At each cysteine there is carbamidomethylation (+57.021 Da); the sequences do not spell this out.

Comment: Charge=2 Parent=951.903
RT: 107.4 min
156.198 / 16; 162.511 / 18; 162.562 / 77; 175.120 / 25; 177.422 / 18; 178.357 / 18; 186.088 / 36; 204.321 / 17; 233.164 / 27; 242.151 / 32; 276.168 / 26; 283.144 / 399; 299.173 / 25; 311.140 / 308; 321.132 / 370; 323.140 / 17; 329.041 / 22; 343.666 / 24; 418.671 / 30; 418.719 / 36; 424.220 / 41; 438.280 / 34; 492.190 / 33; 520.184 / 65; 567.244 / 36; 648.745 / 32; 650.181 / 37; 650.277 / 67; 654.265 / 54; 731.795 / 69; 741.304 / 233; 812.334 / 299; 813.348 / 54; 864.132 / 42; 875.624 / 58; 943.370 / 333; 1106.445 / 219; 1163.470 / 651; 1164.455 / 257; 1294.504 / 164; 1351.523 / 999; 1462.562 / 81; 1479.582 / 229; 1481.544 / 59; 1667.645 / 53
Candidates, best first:
- YFIQGMGYMASSCMTR [0.99]
PTMs: only the fixed ones
Cleavages seen: 13 of 15
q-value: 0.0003
Matched peaks:
| m/z | ion |
|---|---|
| 175.12 | y1 |
| 186.09 | internal QG |
| 242.15 | internal IQ |
| 276.17 | y2 |
| 283.14 | a2 |
| 299.17 | internal IQG |
| 311.14 | b2 |
| 424.22 | b3 |
| 567.24 | y4 |
| 654.27 | y5 |
| 731.80 | y13-NH3(2+) |
| 741.30 | y6 |
| 812.33 | y7 |
| 943.37 | y8 |
| 1106.45 | y9 |
| 1163.47 | y10 |
| 1294.50 | y11 |
| 1351.52 | y12 |
| 1462.56 | y13-NH3 |
| 1479.58 | y13 |

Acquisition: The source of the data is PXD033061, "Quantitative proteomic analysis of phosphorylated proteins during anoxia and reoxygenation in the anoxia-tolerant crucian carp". The analysed material came from Carassius carassius. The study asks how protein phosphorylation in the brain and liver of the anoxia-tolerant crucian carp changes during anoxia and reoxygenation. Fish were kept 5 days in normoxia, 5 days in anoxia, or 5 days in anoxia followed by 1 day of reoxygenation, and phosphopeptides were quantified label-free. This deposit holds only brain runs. Conditions of this sample: material: brain; extract: phosphopeptides (TiO2 enrichment). Proteins were cut into peptides with trypsin. Spectra were acquired on Q Exactive.